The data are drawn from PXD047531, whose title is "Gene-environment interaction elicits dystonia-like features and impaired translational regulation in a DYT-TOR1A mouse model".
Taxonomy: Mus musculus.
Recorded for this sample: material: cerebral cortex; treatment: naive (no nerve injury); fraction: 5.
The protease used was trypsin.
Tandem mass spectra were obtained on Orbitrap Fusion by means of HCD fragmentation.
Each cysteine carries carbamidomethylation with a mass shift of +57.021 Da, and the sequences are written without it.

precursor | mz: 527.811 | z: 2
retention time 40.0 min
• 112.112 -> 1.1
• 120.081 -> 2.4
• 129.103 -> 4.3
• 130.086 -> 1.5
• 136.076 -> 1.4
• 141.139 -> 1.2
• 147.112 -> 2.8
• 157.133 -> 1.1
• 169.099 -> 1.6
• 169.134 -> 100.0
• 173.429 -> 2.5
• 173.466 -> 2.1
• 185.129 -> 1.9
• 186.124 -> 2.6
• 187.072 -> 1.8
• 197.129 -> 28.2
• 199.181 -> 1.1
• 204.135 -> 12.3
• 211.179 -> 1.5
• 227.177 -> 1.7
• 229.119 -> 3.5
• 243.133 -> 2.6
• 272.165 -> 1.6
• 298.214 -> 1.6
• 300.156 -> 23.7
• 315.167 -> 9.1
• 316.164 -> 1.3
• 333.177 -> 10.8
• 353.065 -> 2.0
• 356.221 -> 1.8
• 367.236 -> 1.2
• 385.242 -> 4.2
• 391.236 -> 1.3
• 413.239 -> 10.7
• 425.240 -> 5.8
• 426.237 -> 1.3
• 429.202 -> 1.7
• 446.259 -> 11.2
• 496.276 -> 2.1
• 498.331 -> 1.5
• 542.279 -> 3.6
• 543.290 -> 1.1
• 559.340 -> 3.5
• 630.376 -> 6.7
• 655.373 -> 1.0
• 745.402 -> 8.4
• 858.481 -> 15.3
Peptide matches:
1. [Delta:H(2)C(2)]-AVLDALLEGK, 85%
Calculated mass: 1053.6070 Da; Bonds covered: 8 of 9; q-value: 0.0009
Fragment matches: 129.103 -> y1-18 | 130.086 -> y1-17 | 147.112 -> y1 | 157.133 -> internal AL-28 | 169.134 -> a2 | 185.129 -> internal AL | 186.124 -> y2-18 | 187.072 -> internal DA | 197.129 -> b2 | 199.181 -> internal LL-28 | 204.135 -> y2 | 227.177 -> internal LL | 229.119 -> internal LD | 243.133 -> internal LE | 298.214 -> internal ALL | 300.156 -> internal LDA | 315.167 -> y3-18 | 333.177 -> y3 | 413.239 -> internal LDAL | 425.240 -> b4 | 446.259 -> y4 | 496.276 -> b5 | 559.340 -> y5 | 630.376 -> y6 | 745.402 -> y7 | 858.481 -> y8